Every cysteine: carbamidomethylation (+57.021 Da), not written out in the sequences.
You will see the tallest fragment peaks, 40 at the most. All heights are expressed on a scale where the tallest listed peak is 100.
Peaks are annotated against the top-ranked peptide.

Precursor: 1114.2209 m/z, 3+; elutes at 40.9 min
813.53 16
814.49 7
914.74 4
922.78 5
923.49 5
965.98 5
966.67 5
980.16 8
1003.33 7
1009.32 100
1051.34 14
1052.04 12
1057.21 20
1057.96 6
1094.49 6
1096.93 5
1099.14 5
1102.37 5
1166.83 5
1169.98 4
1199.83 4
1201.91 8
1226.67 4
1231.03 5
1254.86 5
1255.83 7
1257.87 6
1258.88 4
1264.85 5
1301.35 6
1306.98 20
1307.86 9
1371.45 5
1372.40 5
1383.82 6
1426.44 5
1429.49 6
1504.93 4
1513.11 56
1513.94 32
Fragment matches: y6 at 813.53 | y10 at 1226.67 | y16++ at 980.16 | y20++ at 1201.91 | y22++ +PL at 1306.98 | y23++ +E at 1371.45 | y26++ +PAD at 1513.11 | y26+++ at 1009.32 | b22++ at 1264.85 | y6 iso1 at 814.49
Top candidate: RCPADEPLAIMKPEIVFFGENLPEQFHR - strong
Mods: only the fixed ones
Chemical formula: C151H230N40O42S2
Calculated mass: 3339.6533 Da
Precursor error: -3.7 ppm
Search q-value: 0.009
Neutral mass: 3339.641 Da
Cleavage: one end was not made by the enzyme

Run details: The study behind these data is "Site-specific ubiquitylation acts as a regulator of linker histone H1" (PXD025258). Conditions of this sample: method: intact protein mass, micrOTOF II ESI-TOF. Digest: trypsin. The technique used to fragment the peptides was CID. Fragments were measured at unit resolution, so match them within 0.5 m/z.